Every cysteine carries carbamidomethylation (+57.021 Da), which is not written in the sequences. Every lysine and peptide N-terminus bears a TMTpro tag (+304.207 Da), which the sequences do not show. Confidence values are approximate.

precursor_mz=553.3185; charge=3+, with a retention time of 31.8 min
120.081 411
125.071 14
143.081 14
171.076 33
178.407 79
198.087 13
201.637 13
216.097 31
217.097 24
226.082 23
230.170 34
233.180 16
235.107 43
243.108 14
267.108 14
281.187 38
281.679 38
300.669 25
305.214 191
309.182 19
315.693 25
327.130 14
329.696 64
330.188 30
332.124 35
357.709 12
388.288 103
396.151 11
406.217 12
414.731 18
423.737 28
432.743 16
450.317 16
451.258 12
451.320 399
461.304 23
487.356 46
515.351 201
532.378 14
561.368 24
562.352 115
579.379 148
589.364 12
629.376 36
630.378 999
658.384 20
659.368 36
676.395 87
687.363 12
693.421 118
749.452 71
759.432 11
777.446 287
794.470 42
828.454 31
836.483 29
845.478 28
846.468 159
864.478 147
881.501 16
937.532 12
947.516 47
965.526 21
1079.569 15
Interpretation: PLDFSTNQK
Conf.: 99%
PTMs: only the fixed ones
Monoisotopic mass: 1656.9332 Da
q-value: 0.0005
Protein match: WD repeat and HMG-box DNA-binding protein 1 (WDHD1, O75717)
Neutral mass: 1656.934 Da
Assigned peaks: 120.081 imm F; 198.087 internal TN-H2O; 216.097 internal TN; 217.097 internal FS-H2O; 235.107 internal FS; 243.108 internal NQ; 281.679 y2-NH3++; 305.214 intact tag; 432.743 y5-NH3++; 451.320 y1; 487.356 a2; 515.351 b2; 561.368 y2-H2O; 562.352 y2-NH3; 579.379 y2; 630.378 b3; 676.395 y3-NH3; 693.421 y3; 749.452 a4; 759.432 b4-H2O; 777.446 b4; 794.470 y4; 836.483 a5; 846.468 b5-H2O; 864.478 b5; 881.501 y5; 937.532 a6; 947.516 b6-H2O; 965.526 b6; 1079.569 b7

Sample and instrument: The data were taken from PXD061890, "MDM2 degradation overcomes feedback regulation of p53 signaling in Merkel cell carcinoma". Species sampled: Homo sapiens. Protein digestion was performed with trypsin. Precursors were fragmented using HCD; instrument: Orbitrap Fusion Lumos.